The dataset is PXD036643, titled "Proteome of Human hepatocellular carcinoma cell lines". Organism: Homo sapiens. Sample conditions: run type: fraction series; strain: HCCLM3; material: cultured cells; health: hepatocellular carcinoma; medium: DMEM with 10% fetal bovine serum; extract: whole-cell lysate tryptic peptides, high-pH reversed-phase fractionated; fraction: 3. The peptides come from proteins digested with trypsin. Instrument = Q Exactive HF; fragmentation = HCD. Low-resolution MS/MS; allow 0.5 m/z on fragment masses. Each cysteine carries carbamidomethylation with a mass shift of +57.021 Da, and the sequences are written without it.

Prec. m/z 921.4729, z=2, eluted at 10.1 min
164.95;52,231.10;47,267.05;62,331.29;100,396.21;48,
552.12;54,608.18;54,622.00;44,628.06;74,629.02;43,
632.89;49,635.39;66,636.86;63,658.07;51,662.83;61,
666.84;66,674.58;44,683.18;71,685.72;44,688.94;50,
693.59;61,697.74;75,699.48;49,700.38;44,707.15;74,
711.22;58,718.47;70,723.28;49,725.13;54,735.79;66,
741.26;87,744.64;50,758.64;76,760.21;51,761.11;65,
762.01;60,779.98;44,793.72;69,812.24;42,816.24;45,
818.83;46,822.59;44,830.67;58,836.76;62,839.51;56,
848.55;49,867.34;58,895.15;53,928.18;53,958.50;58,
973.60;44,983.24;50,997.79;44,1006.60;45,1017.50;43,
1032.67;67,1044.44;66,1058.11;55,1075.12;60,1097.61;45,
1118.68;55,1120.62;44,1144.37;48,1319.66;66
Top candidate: KKHEEAIHAVACHPSK [high]
Mods: only the fixed ones; Elemental formula: C79H128N26O23S; Calculated mass: 1840.9366 Da; Explained intensity: 13%; Bond coverage: 8 of 15; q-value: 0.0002; Protein: Striatin-4 (STRN4, Q9NRL3); Position in protein: 722-737; Residues whose order the peaks leave open: K1-H3, E5-A6, A11-H13, P14-K16
Fragment ions: [(331.29, "y3"), (1044.44, "b9"), (1319.66, "y12"), (725.13, "y13 2+"), (723.28, "b6"), (699.48, "y6"), (1006.60, "y9"), (973.60, "b8")]